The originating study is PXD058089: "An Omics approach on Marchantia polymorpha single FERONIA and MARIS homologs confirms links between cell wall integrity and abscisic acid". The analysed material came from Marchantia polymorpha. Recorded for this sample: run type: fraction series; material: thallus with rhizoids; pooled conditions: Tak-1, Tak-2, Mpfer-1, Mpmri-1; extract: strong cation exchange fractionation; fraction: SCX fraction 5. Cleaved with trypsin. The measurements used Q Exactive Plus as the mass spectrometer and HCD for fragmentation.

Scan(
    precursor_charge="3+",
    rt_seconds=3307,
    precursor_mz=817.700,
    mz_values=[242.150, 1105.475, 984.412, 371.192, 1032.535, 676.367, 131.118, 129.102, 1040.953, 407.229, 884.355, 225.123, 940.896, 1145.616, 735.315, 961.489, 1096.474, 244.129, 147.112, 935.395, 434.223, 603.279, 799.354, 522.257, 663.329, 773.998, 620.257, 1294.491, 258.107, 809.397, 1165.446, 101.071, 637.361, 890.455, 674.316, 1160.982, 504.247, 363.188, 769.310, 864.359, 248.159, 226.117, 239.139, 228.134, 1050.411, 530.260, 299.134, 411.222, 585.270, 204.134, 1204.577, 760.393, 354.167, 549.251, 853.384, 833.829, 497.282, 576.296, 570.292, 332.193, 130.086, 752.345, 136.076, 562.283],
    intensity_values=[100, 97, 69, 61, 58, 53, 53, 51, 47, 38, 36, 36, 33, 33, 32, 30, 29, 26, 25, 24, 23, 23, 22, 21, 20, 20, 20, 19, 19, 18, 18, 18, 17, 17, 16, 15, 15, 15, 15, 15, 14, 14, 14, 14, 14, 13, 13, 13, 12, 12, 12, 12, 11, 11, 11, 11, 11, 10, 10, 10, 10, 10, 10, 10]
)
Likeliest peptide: LQELSLTEDKEDDAEGEDASEK
How sure: confident
Mods: none
Molecular formula: C99H159N25O47
Theoretical neutral mass: 2450.0820 Da
Matched intensity: 56%
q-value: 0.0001
From protein: ABC transporter domain-containing protein (AXG93_4343s1270, A0A176VU79)
Taxon: Marchantia polymorpha
Neutral mass: 2450.078 Da
Residues the ladder does not order: L1-Q2, D9-K10, G16-E17, S20-E21
Assignments: 101.071 is Q immonium, 129.102 is y1-H2O, 130.086 is y1-NH3, 147.112 is y1, 225.123 is b2-NH3, 242.150 is b2, 244.129 is int(DK), 258.107 is int(QE), 354.167 is b3-NH3, 363.188 is y3, 371.192 is b3, 434.223 is y4, 549.251 is y5, 735.315 is y7, 769.310 is y14++, 833.829 is y15++, 864.359 is y8, 884.355 is y16++, 935.395 is y9, 940.896 is y17++, 984.412 is y18++, 1040.953 is y19++, 1050.411 is y10, 1096.474 is y20-H2O++, 1105.475 is y20++, 1160.982 is y21-NH3++, 1165.446 is y11, 1294.491 is y12